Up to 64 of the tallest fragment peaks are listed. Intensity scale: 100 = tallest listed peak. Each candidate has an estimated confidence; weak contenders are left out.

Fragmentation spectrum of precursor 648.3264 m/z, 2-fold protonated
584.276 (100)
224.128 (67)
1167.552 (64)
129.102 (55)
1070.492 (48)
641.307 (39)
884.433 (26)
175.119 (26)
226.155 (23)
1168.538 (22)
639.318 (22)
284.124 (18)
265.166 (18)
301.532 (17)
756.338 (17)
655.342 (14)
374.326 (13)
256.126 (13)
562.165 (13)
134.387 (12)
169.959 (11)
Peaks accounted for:
mz,ion
584.276,y10++
1167.552,y10
1070.492,y9
641.307,y5
884.433,y7
175.119,y1
226.155,b2
639.318,p-H2O++
284.124,internal-PGE
265.166,b3-H2O
756.338,y6
655.342,b6
Best match: KPGEKDAYTMR
Assignment confidence: very strong
PTMs: none
Chemical formula: C55H90N16O18S
Calculated monoisotopic mass: 1294.6340 Da
Precursor error: +3.3 ppm
Share of listed intensity explained: 65%
Cleavages seen: 6 of 10
Order not shown by the fragments: G3-E4, A7-M10

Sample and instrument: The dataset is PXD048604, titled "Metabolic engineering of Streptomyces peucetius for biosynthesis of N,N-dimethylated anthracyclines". Species of origin: Streptomyces peucetius subsp. caesius. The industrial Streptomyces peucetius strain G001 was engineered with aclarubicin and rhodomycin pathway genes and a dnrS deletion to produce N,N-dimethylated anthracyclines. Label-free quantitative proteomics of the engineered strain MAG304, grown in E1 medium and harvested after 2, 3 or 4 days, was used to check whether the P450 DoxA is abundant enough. The enzyme used for digestion was trypsin. Instrument: Q Exactive HF; fragmentation: HCD.